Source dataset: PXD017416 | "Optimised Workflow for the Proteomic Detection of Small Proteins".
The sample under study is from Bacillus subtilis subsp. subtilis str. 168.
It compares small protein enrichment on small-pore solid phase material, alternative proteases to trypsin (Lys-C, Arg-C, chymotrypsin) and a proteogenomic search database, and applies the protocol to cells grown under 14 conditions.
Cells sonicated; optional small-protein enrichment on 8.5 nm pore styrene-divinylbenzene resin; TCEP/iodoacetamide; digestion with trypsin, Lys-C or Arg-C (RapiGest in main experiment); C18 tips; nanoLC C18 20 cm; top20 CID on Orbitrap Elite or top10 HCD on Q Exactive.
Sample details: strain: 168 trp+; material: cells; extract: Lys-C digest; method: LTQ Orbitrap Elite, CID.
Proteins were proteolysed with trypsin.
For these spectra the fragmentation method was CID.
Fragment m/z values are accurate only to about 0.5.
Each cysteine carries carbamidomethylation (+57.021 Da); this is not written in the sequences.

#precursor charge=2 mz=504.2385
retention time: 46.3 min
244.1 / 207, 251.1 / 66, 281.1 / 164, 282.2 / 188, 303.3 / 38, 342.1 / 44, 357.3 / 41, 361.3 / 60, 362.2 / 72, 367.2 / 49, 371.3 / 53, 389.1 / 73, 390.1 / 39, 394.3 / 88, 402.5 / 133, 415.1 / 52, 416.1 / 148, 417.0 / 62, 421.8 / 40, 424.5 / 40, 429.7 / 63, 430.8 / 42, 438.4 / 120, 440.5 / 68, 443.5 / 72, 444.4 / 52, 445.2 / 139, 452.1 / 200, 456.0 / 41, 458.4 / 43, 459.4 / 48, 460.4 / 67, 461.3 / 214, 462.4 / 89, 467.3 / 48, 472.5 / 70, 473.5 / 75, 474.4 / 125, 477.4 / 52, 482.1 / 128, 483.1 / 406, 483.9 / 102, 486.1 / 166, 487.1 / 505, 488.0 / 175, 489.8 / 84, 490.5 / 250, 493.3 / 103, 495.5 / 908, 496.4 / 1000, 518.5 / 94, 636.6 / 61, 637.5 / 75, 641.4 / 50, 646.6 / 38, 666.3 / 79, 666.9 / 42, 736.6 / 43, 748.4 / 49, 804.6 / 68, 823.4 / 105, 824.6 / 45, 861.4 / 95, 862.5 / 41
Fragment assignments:
- 362.2: b3
- 371.3: y3-H2O
- 472.5: b4-H2O
- 490.5: b4
- 495.5: precursor-H2O^2
- 518.5: y4
- 646.6: y5
- 748.4: b6
- 861.4: b7
- 862.5: b7 isotope
Rank 1: [Gln->pyro-Glu]-QYSQEELK (55%); or SECIEELK (20%); or EMTDSSLPK (5%)
More than one sequence is compatible with the scan.
Neutral mass: 1006.462 Da